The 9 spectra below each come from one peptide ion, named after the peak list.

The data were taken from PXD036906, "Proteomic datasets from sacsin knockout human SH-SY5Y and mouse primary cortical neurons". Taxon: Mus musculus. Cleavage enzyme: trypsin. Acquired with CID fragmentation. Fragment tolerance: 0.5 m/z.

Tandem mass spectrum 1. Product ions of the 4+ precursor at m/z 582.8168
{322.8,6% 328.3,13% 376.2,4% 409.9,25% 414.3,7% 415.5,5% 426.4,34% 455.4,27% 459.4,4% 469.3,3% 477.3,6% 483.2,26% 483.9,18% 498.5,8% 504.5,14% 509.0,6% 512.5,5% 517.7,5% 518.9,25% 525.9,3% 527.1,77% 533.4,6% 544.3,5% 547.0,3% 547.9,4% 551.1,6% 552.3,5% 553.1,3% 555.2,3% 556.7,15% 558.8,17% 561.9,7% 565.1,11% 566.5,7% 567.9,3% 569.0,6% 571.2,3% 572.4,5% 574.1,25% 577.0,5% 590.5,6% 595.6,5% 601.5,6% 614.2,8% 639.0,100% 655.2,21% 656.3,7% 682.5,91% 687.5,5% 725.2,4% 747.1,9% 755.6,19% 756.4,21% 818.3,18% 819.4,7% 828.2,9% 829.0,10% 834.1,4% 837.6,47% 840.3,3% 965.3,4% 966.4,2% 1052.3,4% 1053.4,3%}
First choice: [TMT6plex]-ALIQYFSPYVSADMHK[TMT6plex] [high]
Peak labels:
mz,ion
376.2,y1
414.3,b2
426.4,y9 3+
455.4,y10 3+
483.2,b6 2+
527.1,b3
639.0,y9 2+ or y14 3+
655.2,b4
656.3,b4 13C
682.5,y10 2+
755.6,y11 2+
818.3,b5
819.4,b5 13C
828.2,y12-H2O 2+
837.6,y12 2+
965.3,b6
966.4,b6 13C
1052.3,b7
1053.4,b7 13C

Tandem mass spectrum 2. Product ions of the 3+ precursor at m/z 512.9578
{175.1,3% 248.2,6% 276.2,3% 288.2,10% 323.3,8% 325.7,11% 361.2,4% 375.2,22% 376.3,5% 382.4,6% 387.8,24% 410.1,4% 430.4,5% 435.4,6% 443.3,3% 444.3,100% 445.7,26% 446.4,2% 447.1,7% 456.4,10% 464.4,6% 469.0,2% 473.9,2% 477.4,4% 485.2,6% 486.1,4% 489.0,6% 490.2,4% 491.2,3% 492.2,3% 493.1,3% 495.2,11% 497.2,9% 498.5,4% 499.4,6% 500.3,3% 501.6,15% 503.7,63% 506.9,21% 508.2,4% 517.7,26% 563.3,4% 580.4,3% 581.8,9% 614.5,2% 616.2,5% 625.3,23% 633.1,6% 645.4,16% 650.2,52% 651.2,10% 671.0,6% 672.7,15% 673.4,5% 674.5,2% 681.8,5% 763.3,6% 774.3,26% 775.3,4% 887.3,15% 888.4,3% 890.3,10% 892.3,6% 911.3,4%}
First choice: [TMT6plex]-SSIQELFQSIR [high]
Peak labels:
mz,ion
175.1,y1
288.2,y2
323.3,b4 2+
325.7,y5 2+
375.2,y3
382.4,y6 2+
387.8,b5 2+
444.3,b6 2+
499.4,b3-H2O
503.7,y4
506.9,precursor-H2O 3+
517.7,b7 2+
581.8,b8 2+
625.3,b9 2+
645.4,b4
650.2,y5
651.2,y5 13C
763.3,y6
774.3,b5
775.3,b5 13C
887.3,b6
888.4,b6 13C

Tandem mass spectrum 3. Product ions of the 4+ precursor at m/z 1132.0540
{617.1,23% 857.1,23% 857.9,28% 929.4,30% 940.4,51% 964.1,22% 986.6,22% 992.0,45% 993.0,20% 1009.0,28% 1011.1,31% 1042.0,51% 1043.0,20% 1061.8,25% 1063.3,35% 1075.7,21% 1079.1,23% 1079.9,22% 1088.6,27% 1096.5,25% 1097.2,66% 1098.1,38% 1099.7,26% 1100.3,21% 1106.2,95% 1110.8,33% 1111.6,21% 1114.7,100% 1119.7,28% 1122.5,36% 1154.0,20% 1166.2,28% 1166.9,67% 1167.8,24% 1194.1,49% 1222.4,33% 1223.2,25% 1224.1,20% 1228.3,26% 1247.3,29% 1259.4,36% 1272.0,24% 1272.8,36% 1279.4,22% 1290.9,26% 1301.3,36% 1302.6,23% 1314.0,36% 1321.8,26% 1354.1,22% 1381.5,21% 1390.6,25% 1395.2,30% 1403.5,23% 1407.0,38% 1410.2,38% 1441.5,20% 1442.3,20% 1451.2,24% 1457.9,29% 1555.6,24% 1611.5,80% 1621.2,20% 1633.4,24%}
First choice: [TMT6plex]-DPINLGFLYWEEPDDTGHDVGPDSPLMGSVISDVDHK[TMT6plex] [fairly high]
Peak labels:
mz,ion
929.4,y6
940.4,y25 3+
986.6,b7
992.0,y17 2+
1042.0,y18 2+
1099.7,b8
1222.4,b19 2+
1272.0,b20 2+
1407.0,b23 2+
1410.2,y25 2+
1555.6,b26 2+
1621.2,b27 2+

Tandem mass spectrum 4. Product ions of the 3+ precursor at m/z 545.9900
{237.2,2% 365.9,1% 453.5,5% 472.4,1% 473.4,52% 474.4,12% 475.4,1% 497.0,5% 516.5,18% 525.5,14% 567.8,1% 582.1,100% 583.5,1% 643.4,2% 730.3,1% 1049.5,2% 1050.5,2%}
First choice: [TMT6plex]-MVALSTSMLPK[TMT6plex] [fairly high] / [TMT6plex]-DANLYVSGLPK[TMT6plex] isolated at M+1 [very low]
Peak labels (best match):
mz,ion
237.2,y2 2+
453.5,y6 2+
473.4,y2
474.4,y2 13C
497.0,y7 2+
516.5,b8-H2O 2+
525.5,b8 2+
582.1,b9 2+

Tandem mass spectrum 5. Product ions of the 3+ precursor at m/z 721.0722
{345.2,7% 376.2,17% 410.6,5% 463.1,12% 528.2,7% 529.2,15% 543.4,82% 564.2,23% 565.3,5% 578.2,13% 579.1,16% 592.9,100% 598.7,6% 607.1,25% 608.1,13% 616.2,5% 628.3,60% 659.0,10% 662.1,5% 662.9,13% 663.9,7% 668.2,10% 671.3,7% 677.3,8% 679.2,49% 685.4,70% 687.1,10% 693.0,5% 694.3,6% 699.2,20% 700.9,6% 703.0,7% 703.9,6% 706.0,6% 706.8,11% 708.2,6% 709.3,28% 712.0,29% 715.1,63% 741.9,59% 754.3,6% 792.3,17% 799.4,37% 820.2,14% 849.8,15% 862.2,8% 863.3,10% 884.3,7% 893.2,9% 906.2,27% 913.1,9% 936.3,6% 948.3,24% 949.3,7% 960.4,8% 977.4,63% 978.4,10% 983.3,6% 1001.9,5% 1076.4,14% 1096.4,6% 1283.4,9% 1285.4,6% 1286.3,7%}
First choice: [TMT6plex]-SGSFLVQHVANLDTSK[TMT6plex] [high]
Peak labels:
mz,ion
376.2,y1
463.1,y2
543.4,b8 2+
564.2,y3
565.3,y3 13C
592.9,b9 2+
607.1,y9 2+
628.3,b10 2+
671.3,y10 2+
679.2,y4
685.4,b11 2+
715.1,precursor-H2O 3+
741.9,b12 2+
792.3,y5
799.4,b13 2+
820.2,b6
849.8,b14 2+
884.3,b15-H2O 2+
893.2,b15 2+
906.2,y6
948.3,b7
949.3,b7 13C
960.4,y7-NH3
977.4,y7
978.4,y7 13C
1076.4,y8

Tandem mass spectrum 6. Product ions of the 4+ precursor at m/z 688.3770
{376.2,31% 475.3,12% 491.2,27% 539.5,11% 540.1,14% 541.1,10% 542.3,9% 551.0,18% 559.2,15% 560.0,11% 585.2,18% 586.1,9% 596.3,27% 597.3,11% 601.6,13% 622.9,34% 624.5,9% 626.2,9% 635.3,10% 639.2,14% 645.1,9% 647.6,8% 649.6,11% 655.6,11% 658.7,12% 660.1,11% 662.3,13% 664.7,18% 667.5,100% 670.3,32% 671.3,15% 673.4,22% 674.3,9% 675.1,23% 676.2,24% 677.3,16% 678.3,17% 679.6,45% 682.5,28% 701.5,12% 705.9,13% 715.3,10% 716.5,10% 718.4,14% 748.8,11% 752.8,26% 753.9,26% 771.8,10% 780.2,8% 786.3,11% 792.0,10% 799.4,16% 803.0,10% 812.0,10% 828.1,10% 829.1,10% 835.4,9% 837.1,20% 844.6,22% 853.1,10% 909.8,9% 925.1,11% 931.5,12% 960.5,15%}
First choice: [TMT6plex]-LDTSGDLFLDQTELAAINLDK[TMT6plex] [fairly high]
Peak labels:
mz,ion
376.2,y1
491.2,y2
559.2,b3
718.4,y4
837.1,y13 2+
925.1,b15 2+
931.5,b7
960.5,b16 2+

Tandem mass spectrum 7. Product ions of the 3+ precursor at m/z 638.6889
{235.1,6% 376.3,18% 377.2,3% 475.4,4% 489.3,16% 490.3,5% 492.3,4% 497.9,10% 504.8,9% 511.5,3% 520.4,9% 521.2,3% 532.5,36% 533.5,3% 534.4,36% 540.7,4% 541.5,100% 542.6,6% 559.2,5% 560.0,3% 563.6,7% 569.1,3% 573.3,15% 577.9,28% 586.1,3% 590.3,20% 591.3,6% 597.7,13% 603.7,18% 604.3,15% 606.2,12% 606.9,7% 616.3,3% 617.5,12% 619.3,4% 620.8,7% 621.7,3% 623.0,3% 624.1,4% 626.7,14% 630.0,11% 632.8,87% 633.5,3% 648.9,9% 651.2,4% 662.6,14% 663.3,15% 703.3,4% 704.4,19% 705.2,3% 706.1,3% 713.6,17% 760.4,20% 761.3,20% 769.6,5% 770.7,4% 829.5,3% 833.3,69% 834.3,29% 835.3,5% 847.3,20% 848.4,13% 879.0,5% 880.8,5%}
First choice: [TMT6plex]-AGQMSEPHSGLTLK[TMT6plex] [high]
Peak labels:
mz,ion
376.3,y1
377.2,y1 13C
489.3,y2
490.3,y2 13C
534.4,b8 2+
541.5,y8 2+
573.3,y3-NH3
577.9,b9 2+
590.3,y3
591.3,y3 13C
606.2,b10 2+ or y9 2+
632.8,precursor-H2O 3+
663.3,b11 2+
703.3,y4
704.4,b5 or b12-H2O 2+
713.6,b12 2+
760.4,y5
829.5,y6-H2O
833.3,b6
834.3,b6 13C
847.3,y6
848.4,y6 13C

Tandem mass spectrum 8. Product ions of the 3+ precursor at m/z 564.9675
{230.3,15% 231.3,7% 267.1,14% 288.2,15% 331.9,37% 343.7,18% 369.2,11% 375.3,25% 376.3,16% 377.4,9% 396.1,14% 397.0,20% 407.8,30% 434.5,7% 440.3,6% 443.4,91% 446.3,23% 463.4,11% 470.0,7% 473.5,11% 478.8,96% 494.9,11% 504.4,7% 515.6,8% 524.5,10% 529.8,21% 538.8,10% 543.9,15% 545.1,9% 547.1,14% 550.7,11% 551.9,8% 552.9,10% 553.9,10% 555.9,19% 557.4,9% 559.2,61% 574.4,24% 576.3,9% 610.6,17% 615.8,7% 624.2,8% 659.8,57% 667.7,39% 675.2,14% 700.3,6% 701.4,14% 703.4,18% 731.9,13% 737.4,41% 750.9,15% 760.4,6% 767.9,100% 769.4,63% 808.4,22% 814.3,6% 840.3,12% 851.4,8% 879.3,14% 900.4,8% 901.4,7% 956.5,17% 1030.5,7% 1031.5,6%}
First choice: [TMT6plex]-AQQEQAAYQASLR [high]
Peak labels:
mz,ion
288.2,y2
369.2,y6 2+
375.3,y3
407.8,b5 2+
440.3,y8 2+
443.4,b6 2+
446.3,y4
478.8,b7 2+
504.4,y9 2+
557.4,b3
559.2,precursor-H2O 3+
574.4,y5
659.8,b10 2+
703.4,b11 2+
737.4,y6
750.9,b12-H2O 2+
808.4,y7
814.3,b5
879.3,y8
956.5,b7

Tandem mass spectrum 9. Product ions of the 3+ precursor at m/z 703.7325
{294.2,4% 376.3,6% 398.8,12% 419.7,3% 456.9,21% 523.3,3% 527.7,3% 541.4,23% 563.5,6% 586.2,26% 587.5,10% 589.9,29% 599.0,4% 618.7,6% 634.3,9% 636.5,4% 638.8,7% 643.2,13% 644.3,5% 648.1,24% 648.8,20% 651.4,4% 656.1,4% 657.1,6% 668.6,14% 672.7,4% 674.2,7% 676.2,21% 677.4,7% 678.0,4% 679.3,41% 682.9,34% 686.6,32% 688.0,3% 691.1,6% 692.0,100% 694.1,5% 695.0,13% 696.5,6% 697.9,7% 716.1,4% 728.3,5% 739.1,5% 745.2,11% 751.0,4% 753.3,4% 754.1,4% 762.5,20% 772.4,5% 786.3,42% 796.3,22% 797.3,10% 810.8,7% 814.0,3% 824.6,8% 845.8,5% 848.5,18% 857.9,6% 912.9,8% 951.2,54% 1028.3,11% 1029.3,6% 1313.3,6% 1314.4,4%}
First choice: [TMT6plex]-ESDLPAADPSTPIPLK[TMT6plex] [fairly high]
Peak labels:
mz,ion
376.3,y1
398.8,y5 2+
541.4,y8 2+
586.2,y3
589.9,y9-H2O 2+
599.0,y9 2+
634.3,y10 2+
648.1,b11-H2O 2+
674.2,b4
762.5,b13 2+
796.3,y5
797.3,y5 13C
810.8,b14 2+
1028.3,b8
1029.3,b8 13C
1313.3,b11
1314.4,b11 13C